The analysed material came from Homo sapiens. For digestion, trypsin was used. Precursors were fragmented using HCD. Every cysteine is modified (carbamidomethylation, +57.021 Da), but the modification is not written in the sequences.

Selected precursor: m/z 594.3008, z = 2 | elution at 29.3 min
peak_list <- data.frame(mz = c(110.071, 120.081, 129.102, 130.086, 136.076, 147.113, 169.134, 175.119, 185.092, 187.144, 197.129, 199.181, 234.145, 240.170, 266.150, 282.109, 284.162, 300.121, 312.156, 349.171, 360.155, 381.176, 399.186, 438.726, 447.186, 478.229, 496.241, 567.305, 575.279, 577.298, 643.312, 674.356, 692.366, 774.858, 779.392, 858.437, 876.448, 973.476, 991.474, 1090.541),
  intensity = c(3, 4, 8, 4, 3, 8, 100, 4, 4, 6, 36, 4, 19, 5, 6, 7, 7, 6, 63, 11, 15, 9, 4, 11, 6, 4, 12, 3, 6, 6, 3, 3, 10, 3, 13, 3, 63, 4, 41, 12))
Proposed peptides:
  PVDPSVPFDSK (confidence 99%)
Error: +0.0 ppm
Explained intensity: 91%
Bond coverage: 9 of 10
From protein: NADPH:adrenodoxin oxidoreductase, mitochondrial (FDXR, P22570)
Location: 366-376
Organism: Homo sapiens
Precursor neutral mass: 1186.587 Da
Order not shown by the fragments: V6-P7
Annotated peaks:
m/z 120.08: Imm-F
m/z 129.10: y1-H2O
m/z 130.09: y1-NH3
m/z 147.11: y1
m/z 169.13: a2
m/z 185.09: PS internal
m/z 197.13: b2
m/z 234.15: y2
m/z 282.11: DPS-H2O internal
m/z 284.16: a3
m/z 300.12: DPS internal
m/z 312.16: b3
m/z 349.17: y3
m/z 360.16: PFD internal
m/z 399.19: VDPS internal
m/z 438.73: y8(2+)
m/z 447.19: PFDS internal
m/z 478.23: b5-H2O
m/z 496.24: b5
m/z 575.28: y5-H2O
m/z 577.30: b6-H2O
m/z 643.31: PSVPFD internal
m/z 674.36: b7-H2O
m/z 692.37: b7
m/z 779.39: y7
m/z 858.44: y8-H2O
m/z 876.45: y8
m/z 991.47: y9
m/z 1090.54: y10